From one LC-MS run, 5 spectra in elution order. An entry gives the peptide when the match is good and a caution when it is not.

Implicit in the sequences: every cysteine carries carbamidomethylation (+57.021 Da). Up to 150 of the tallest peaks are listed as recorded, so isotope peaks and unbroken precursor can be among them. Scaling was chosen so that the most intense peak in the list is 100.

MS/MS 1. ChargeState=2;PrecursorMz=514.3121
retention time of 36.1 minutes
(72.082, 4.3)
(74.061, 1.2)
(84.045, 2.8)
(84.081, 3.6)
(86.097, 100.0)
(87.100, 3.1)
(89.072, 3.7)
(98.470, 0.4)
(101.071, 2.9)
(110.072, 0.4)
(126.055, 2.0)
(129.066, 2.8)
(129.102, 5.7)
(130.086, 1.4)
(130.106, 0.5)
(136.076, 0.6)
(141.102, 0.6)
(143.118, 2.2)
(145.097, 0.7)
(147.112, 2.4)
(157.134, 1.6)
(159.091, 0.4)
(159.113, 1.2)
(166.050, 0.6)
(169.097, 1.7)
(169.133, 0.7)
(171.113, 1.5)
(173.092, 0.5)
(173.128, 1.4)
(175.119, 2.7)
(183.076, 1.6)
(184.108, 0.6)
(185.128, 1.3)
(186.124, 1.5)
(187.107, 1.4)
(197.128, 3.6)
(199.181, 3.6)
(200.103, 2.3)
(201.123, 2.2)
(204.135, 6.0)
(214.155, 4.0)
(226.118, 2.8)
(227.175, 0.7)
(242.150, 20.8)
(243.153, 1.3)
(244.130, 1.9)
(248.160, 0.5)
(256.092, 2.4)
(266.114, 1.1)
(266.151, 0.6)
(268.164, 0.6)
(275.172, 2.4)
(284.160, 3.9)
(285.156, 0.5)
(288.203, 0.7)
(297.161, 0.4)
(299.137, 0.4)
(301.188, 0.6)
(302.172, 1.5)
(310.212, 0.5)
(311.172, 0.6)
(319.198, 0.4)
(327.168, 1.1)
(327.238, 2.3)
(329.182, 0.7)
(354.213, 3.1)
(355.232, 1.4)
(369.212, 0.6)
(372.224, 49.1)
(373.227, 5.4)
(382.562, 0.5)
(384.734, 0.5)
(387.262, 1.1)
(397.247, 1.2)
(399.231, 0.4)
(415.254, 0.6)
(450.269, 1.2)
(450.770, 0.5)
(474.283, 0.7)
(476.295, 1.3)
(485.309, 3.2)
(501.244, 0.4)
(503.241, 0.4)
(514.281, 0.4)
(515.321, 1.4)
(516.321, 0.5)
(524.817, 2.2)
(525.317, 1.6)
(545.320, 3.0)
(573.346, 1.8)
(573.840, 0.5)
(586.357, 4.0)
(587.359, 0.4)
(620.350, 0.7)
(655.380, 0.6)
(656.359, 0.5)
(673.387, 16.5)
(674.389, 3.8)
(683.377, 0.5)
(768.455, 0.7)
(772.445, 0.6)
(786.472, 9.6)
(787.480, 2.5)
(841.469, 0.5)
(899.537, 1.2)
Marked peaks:
147.112 → y1 +K
204.135 → y2 +G
275.172 → y3 +A
372.224 → y4 +P
485.309 → y5 +I
586.357 → y6 +T
673.387 → y7 +S
786.472 → y8 +L
129.066 → b2 +AG
242.150 → b3 +I
355.232 → b4 +L
129.102 → y1-H2O
130.086 → y1-NH3
186.124 → y2-H2O
187.107 → y2-NH3
354.213 → y4-H2O
655.380 → y7-H2O
656.359 → y7-NH3
768.455 → y8-H2O
384.734 → y8-H2O^2
101.071 → a2
214.155 → a3
327.238 → a4
141.102 → int. PA-CO
143.118 → int. GI-CO
169.097 → int. PA
171.113 → int. GI
173.128 → int. LS-CO
199.181 → int. IL-CO
201.123 → int. LS
226.118 → int. PAG
227.175 → int. IL
284.160 → int. LST-H2O
302.172 → int. LST
415.254 → int. ILST
74.061 → Imm-T
84.081 → Imm-K-NH3
86.097 → Imm-L/I
87.100 → Imm-L/I+i
130.106 → y1-H2O+i
243.153 → b3+i
373.227 → y4+i
587.359 → y6+i
674.389 → y7+i
787.480 → y8+i
Peptide call: AGILSTIPAGK
Probability correct: 99%
Order not fixed by the main ion series: A1-G2

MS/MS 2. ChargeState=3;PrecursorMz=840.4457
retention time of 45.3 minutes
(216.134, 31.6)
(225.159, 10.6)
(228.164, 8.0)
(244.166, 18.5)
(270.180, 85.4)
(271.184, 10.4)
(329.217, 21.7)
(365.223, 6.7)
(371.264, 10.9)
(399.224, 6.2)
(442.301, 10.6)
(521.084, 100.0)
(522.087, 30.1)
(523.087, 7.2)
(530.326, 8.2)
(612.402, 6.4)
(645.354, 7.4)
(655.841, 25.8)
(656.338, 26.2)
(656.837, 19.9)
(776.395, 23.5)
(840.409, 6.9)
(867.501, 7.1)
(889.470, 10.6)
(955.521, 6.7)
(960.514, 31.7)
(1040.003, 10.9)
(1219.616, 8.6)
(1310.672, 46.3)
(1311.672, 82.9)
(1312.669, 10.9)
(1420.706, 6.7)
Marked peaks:
244.166 → y2 +PK
530.326 → y5 +GKT
645.354 → y6 +D
776.395 → y7 +M
889.470 → y8 +I
960.514 → y9 +A
1219.616 → y11 +CV
1420.706 → y13 +NS
216.134 → b2 +SK
329.217 → b3 +I
442.301 → b4 +I
612.402 → b6 +GI
399.224 → int. IGID
Peptide call: SKIIGIDLGTTNSCVAIMDGKTPK
Probability correct: 99%
Order not fixed by the main ion series: S1-K2, G5-I6, D7-T11, N12-S13, C14-V15, G20-T22, P23-K24

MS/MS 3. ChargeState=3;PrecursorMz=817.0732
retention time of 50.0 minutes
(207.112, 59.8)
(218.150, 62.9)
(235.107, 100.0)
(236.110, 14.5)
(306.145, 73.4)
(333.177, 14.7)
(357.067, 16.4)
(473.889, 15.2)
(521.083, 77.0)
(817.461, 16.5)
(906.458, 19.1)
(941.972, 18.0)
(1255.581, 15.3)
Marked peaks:
218.150 → y2 +AK
333.177 → y3 +D
235.107 → b2 +AY
306.145 → b3 +A
207.112 → a2
236.110 → b2+i
Peptide call: AYAVYAGAGGLSLPDRDYYLDAK
Probability correct: 60%

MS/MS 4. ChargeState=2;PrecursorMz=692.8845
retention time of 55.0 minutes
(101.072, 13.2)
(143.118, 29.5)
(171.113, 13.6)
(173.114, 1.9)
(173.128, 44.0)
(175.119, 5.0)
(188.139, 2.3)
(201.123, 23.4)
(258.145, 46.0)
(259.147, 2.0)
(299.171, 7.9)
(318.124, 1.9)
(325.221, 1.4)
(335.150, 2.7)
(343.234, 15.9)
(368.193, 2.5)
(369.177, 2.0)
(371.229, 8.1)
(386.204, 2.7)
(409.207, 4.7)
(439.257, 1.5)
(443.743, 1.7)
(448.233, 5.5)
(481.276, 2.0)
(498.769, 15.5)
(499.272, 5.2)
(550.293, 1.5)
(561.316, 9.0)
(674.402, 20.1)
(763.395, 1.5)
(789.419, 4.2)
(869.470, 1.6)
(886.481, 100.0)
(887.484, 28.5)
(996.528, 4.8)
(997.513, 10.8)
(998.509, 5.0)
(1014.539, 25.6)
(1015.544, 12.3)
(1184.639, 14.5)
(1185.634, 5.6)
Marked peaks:
175.119 → y1 +R
335.150 → y2 +C
448.233 → y3 +L
561.316 → y4 +L
674.402 → y5 +I
789.419 → y6 +D
886.481 → y7 +P
443.743 → y7^2
1014.539 → y8 +Q
1184.639 → y10 +GI
201.123 → b2 +SI
258.145 → b3 +G
371.229 → b4 +I
318.124 → y2-NH3
996.528 → y8-H2O
997.513 → y8-NH3
498.769 → y8-H2O^2
481.276 → b5-H2O
173.128 → a2
343.234 → a4
143.118 → int. IG-CO
171.113 → int. IG
299.171 → int. GIQ
439.257 → int. PDIL
101.072 → Imm-Q
259.147 → b3+i
499.272 → y8-H2O^2+i
887.484 → y7+i
998.509 → y8-NH3+i
1015.544 → y8+i
1185.634 → y10+i
Peptide call: SIGIQPDILLCR
Probability correct: 99%
Order not fixed by the main ion series: S1-I2

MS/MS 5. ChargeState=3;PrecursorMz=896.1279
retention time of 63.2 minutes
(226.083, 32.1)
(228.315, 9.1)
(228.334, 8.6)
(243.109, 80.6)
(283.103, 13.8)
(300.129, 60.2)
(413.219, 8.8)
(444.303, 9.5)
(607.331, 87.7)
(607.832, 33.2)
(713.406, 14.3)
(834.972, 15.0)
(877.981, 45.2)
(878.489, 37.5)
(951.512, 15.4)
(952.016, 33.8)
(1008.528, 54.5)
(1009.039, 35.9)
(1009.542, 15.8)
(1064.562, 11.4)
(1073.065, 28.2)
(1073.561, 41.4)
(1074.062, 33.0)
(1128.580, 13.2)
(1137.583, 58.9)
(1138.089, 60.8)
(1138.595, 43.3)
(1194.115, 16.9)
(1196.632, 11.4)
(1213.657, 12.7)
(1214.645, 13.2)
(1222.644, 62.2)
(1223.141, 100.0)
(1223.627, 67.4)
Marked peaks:
444.303 → y3 +IRR
1213.657 → y10
607.331 → y10^2
713.406 → y12^2 +LV
877.981 → y15^2 +SEI
951.512 → y16^2 +F
1008.528 → y17^2 +N
1073.065 → y18^2 +E
1137.583 → y19^2 +E
1194.115 → y20^2 +L
1222.644 → y21^2 +G
243.109 → b2 +NQ
300.129 → b3 +G
413.219 → b4 +L
1196.632 → y10-NH3
1064.562 → y18-NH3^2
1128.580 → y19-H2O^2
226.083 → b2-NH3
283.103 → b3-NH3
607.832 → y10^2+i
878.489 → y15^2+i
952.016 → y16^2+i
1009.039 → y17^2+i
1009.542 → y17^2+2i
1073.561 → y18^2+i
1074.062 → y18^2+2i
1138.089 → y19^2+i
1138.595 → y19^2+2i
1223.141 → y21^2+i
Peptide call: NQGLEENFSEILVPTEDVVEIRR
Probability correct: 90%
Order not fixed by the main ion series: N1-Q2, S9-I11, L12-V13, P14-E20, I21-R23

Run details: The sample was sourced from Caulobacter vibrioides. The study maps protein interaction partners of the cell-division regulator DipM and its autolysin targets in Caulobacter crescentus by crosslinking co-immunoprecipitation and mass spectrometry. These runs belong to the SdpA-FLAG bait experiment, in which the FLAG-tagged lytic transglycosylase SdpA is compared with an untagged SdpA control strain. Conditions of this sample: strain: NA1000 derivative; material: cells; extract: anti-FLAG co-immunoprecipitation after formaldehyde crosslinking. Proteins were proteolysed with trypsin. Data were collected with HCD fragmentation on Q Exactive Plus.